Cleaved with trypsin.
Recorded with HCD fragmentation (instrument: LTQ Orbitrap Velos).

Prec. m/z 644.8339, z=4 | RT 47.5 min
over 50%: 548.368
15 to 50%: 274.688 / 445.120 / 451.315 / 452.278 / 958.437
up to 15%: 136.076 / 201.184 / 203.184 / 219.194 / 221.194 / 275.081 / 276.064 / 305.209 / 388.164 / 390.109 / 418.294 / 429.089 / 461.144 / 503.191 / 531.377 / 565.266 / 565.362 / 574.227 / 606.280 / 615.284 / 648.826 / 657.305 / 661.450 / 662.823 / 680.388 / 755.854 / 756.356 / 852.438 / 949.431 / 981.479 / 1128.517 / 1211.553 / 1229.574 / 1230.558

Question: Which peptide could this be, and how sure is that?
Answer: {"[iTRAQ8plex]-FLDGDEM[Oxidation]TLADC[Carbamidomethyl]NLLPK[iTRAQ8plex]": 0.99}

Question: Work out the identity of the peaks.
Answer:
274.688,y2 2+
275.081,int. C[Carbamidomethyl]N
276.064,int. DC[Carbamidomethyl]
305.209,intact tag
388.164,int. C[Carbamidomethyl]NL
390.109,int. DC[Carbamidomethyl]N
451.315,y1
452.278,b1
461.144,int. ADC[Carbamidomethyl]N
503.191,int. DC[Carbamidomethyl]NL
548.368,y2
565.362,b2
661.450,y3
680.388,b3
852.438,b5
981.479,b6
1128.517,b7
1211.553,b8-H2O

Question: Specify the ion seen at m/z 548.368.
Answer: m/z 548.368 is identified as y2, representing the last 2 residues (PK), charge 1+.

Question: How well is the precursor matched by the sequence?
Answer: Referenced to the computed m/z of 644.8354, the error is -2.3 ppm.

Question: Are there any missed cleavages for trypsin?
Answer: None were missed.